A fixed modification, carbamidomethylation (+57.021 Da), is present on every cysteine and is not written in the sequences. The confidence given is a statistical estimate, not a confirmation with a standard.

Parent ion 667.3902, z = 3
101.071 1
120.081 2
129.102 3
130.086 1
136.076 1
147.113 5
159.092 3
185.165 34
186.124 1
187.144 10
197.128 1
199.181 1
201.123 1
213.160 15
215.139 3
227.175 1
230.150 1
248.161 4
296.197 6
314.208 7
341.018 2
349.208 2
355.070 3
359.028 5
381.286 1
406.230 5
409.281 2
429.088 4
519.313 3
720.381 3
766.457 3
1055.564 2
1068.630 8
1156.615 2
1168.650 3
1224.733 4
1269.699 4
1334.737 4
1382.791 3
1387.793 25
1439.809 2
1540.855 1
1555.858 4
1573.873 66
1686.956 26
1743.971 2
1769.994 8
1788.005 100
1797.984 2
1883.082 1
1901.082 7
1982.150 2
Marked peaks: {"y15": 1788.005, "y13": 1573.873, "a2": 185.165, "y14": 1686.956, "y12": 1387.793, "b2": 213.160, "int IT-CO": 187.144, "y15-H2O": 1769.994, "y10": 1068.630, "y16": 1901.082, "b3": 314.208, "b3-H2O": 296.197, "y4": 406.230, "y1": 147.113, "y11": 1224.733, "y2": 248.161, "y13-H2O": 1555.858, "imm(W)": 159.092, "int IT": 215.139, "y1-H2O": 129.102, "y5": 519.313, "b4-H2O": 409.281, "y3": 349.208, "imm(Y)": 136.076, "int IT-H2O": 197.128, "y1-NH3": 130.086, "y16-H2O": 1883.082, "int LL-CO": 199.181, "y2-H2O": 230.150, "int LL": 227.175}
Top candidate: VITLWYRPPELLLGTTK, probability 0.99
Elemental formula: C96H154N22O24
Matched intensity: 87%
Backbone bonds with an ion: 12 of 16

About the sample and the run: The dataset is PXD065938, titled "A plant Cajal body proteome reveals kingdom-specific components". Material from Nicotiana benthamiana was analysed. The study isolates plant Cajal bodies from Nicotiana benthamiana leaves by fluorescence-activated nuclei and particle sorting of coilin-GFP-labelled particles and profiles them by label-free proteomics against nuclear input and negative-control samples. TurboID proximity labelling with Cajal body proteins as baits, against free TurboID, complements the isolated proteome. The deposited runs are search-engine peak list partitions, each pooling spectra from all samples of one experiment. Conditions of this sample: material: leaf nuclear fractions and isolated Cajal bodies; extract: fluorescence-activated sorted nuclei and particles, crosslink reversed; method: label-free, Orbitrap Exploris 480, top20 HCD; pooled peak list. The enzyme used for digestion was trypsin. The software merged each recognised isotope cluster into one peak at charge 1.